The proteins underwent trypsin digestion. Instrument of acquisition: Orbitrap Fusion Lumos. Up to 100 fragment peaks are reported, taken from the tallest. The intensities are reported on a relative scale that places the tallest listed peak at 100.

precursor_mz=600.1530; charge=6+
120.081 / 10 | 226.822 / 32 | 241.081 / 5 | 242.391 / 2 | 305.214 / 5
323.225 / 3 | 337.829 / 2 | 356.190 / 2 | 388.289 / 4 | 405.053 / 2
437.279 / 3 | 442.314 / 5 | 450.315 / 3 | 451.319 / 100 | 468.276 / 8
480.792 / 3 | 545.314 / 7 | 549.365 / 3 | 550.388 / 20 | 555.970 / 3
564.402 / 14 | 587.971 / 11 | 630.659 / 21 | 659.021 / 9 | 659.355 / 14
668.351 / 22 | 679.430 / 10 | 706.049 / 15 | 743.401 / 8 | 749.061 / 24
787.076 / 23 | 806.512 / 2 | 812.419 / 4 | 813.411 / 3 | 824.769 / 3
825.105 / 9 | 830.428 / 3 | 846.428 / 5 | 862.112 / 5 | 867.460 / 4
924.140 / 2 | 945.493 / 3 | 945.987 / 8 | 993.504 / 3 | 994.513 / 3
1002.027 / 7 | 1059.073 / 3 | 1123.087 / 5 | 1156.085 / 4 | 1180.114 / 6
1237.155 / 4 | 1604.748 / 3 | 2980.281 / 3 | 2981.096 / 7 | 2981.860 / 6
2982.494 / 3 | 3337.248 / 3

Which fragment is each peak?
305.21 (intact tag) | 356.19 (NLQ internal) | 437.28 (b(5)^2) | 451.32 (y(1)) | 480.79 (b(6)^2) | 545.31 (b(7)^2) | 550.39 (y(2)) | 587.97 (b(13)^3) | 630.66 (b(14)^3) | 668.35 (b(15)^3) | 679.43 (y(3)) | 706.05 (b(16)^3) | 749.06 (b(17)^3) | 787.08 (b(18)^3) | 824.77 (b(19)^3) | 867.46 (b(20)^3) | 945.49 (b(14)^2) | 993.50 (b(15)-17^2) | 1002.03 (b(15)^2) | 1123.09 (b(17)^2) | 1180.11 (b(18)^2)

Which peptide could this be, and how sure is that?
[TMTpro]-RAVIESENSAERDQLLENLQEGMEVK[TMTpro] (prob. 99%)

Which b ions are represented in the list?
b5, b6, b7, b13, b14, b15, b16, b17, b18, b19 and b20.

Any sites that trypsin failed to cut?
The number of missed sites is 2: after R1 and R12.

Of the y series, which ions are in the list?
y1, y2 and y3.

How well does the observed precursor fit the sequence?
From the calculated m/z, 600.1541, an error of -1.8 ppm follows.